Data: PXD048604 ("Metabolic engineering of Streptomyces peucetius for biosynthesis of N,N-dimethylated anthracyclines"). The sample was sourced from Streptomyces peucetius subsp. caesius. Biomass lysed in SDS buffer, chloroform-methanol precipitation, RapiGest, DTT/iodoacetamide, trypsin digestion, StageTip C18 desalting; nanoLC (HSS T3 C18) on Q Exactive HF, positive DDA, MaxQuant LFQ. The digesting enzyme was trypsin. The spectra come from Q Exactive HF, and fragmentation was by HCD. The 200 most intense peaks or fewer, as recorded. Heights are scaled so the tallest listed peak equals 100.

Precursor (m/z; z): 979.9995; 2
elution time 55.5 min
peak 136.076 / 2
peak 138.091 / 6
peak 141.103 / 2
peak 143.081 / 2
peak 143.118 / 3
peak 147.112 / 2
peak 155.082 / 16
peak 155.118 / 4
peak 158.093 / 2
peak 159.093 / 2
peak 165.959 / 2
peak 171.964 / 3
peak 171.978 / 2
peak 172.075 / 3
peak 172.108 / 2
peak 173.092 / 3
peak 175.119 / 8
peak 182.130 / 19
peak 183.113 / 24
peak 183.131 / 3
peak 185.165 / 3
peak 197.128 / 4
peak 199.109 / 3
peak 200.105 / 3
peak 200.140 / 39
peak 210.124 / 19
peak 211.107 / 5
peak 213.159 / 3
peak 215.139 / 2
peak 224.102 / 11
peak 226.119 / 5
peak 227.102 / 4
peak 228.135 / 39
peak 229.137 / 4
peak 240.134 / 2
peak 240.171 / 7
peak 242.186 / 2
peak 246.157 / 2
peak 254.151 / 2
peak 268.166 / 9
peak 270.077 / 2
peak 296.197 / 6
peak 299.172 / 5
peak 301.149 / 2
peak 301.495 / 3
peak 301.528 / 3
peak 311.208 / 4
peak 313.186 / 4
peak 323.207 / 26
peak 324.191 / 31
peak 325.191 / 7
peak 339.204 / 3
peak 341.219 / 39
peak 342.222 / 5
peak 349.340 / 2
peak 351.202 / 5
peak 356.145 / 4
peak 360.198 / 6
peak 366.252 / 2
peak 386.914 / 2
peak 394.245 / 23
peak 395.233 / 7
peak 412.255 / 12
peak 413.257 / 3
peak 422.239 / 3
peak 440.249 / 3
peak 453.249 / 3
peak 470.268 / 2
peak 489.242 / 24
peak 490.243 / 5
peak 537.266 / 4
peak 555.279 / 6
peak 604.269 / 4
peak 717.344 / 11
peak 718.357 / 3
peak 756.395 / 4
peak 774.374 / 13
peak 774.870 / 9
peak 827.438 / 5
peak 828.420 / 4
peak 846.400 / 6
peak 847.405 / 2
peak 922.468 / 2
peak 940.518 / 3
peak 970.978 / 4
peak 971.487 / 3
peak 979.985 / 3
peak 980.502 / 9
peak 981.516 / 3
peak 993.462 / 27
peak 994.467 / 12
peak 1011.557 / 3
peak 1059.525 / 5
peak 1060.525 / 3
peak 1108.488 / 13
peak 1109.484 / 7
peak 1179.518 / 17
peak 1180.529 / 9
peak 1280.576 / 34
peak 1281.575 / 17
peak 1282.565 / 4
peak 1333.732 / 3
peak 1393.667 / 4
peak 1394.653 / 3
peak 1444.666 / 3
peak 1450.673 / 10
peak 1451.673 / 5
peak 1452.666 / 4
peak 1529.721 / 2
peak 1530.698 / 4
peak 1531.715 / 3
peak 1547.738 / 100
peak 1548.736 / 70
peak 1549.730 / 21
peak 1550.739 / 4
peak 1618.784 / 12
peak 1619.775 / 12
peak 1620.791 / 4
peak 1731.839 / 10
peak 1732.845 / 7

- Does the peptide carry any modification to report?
  No, nothing to report.

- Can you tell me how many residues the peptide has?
  The peptide has 18 residues.

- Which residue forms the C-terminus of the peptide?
  Arginine, written R.

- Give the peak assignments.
  175.119 -> y1+ +R; 246.157 -> y2+ +A; 360.198 -> y3+ +N; 489.242 -> y4+ +E; 604.269 -> y5+ +D; 717.344 -> y6+ +L; 846.400 -> y7+ +E; 993.462 -> y8+ +F; 1108.488 -> y9+ +D; 1179.518 -> y10+ +A; 1280.576 -> y11+ +T; 1393.667 -> y12+ +I; 1450.673 -> y13+ +G; 1547.738 -> y14+ +P; 774.374 -> y14++; 1618.784 -> y15+ +A; 1731.839 -> y16+ +L; 228.135 -> b2+ +QV; 341.219 -> b3+ +L; 412.255 -> b4+ +A; 158.093 -> y1-NH3+; 1529.721 -> y14-H2O+; 1530.698 -> y14-NH3+; 210.124 -> b2-H2O+; 211.107 -> b2-NH3+; 323.207 -> b3-H2O+; 324.191 -> b3-NH3+; 394.245 -> b4-H2O+; 395.233 -> b4-NH3+; 200.140 -> a2+; 970.978 -> precursor-H2O++; 155.082 -> PG internal; 173.092 -> TA internal; 185.165 -> VL-CO internal; 197.128 -> IT-H2O internal; 213.159 -> VL internal; 215.139 -> IT internal; 226.119 -> APG internal; 268.166 -> PGI internal; 339.204 -> LAPG internal; 440.249 -> PGITA internal; 555.279 -> PGITAD internal; 229.137 -> b2+ isotope; 325.191 -> b3-NH3+ isotope; 342.222 -> b3+ isotope; 413.257 -> b4+ isotope; 490.243 -> y4+ isotope; 774.870 -> y14++ isotope; 847.405 -> y7+ isotope; 971.487 -> precursor-H2O++ isotope; 994.467 -> y8+ isotope; 1109.484 -> y9+ isotope; 1180.529 -> y10+ isotope; 1281.575 -> y11+ isotope; 1451.673 -> y13+ isotope; 1452.666 -> y13+ 2nd isotope; 1531.715 -> y14-NH3+ isotope; 1548.736 -> y14+ isotope; 1549.730 -> y14+ 2nd isotope; 1550.739 -> y14+ 3rd isotope; 1619.775 -> y15+ isotope; 1620.791 -> y15+ 2nd isotope; 1732.845 -> y16+ isotope

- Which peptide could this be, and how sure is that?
  - QVLAPGITADFELDENAR	99%

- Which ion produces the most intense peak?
  The signal at m/z 1547.738 is annotated y14+: the last 14 residues (PGITADFELDENAR), charge 1+.

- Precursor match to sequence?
  Calculation gives m/z 979.9945, hence an error of +5.1 ppm.

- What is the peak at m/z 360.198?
  The m/z 360.198 peak is y3+, meaning the last 3 residues (NAR), charge 1+.